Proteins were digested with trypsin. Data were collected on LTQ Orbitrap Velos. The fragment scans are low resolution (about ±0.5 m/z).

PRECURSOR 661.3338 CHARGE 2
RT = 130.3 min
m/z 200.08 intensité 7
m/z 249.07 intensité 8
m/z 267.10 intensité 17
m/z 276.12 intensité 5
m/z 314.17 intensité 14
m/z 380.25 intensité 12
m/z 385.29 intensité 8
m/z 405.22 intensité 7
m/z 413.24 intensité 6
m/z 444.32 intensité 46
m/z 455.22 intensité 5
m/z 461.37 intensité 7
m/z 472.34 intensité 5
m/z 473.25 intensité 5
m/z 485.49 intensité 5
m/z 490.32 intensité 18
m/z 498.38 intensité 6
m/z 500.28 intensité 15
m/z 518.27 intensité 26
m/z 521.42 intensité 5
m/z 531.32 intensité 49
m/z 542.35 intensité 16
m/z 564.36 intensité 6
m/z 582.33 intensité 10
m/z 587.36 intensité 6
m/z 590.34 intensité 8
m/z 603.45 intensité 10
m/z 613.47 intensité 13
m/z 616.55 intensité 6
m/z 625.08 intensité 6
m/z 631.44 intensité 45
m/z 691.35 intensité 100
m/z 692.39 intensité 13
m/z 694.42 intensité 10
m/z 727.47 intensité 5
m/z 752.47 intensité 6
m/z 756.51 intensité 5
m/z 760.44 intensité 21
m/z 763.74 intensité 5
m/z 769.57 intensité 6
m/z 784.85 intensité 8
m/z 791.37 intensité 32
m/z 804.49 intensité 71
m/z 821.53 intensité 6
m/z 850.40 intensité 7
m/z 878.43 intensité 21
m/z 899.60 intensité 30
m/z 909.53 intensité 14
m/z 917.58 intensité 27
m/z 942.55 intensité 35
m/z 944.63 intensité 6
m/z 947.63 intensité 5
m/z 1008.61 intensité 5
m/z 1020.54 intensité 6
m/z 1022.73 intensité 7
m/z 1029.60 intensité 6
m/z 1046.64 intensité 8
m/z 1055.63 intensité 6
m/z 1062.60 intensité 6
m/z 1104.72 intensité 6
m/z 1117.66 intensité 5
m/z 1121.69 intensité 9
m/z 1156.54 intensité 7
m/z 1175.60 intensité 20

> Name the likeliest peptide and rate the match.
GFAELLC[Carbamidomethyl]SPEAK
Est. probability: 0.99

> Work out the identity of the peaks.
276.12 = b3 | 405.22 = b4 | 444.32 = y4 | 490.32 = a5 | 500.28 = b5-H2O | 518.27 = b5 | 531.32 = y5 | 613.47 = b6-H2O | 631.44 = b6 | 691.35 = y6 | 692.39 = y6 isotope | 791.37 = b7 | 804.49 = y7 | 878.43 = b8 | 917.58 = y8 | 1029.60 = y9-NH3 | 1046.64 = y9 | 1117.66 = y10 | 1175.60 = b11

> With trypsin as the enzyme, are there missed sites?
Missed cleavages: none.

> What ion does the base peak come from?
At m/z 691.35 the ion is y6, which denotes the last 6 residues (CSPEAK), charge 1+.